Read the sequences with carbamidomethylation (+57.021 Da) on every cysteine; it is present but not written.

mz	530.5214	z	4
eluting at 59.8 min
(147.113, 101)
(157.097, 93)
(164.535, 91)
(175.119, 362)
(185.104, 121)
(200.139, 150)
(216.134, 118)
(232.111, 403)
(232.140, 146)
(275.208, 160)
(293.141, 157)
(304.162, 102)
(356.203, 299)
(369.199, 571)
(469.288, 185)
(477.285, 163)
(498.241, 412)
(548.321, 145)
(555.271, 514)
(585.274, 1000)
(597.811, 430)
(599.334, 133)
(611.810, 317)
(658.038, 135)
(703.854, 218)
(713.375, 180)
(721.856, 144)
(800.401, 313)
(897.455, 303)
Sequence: RQMRPYYNLPSKSEHGR - very strong
Modifications: none | Error: +1.1 ppm | Explained intensity: 63% | Bond coverage: 9 of 16 | From protein: Uncharacterized protein (LtaPh_3535400, A0A640KU25) | Protein positions: 10-26 | Taxon: Leishmania tarentolae | Residues the ladder does not order: R1-N8
Peaks accounted for:
175.119  y1
232.140  y2
369.199  y3
185.104  y3 2+
498.241  y4
585.274  y5
293.141  y5 2+
713.375  y6
800.401  y7
897.455  y8
555.271  b8 2+
611.810  b9 2+
703.854  b11 2+
216.134  internal SK

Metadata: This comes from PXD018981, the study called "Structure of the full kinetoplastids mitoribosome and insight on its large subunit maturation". The study's record names Leishmania tarentolae and Trypanosoma cruzi cruzi. The peptides result from digestion with trypsin. These spectra were measured on Q Exactive.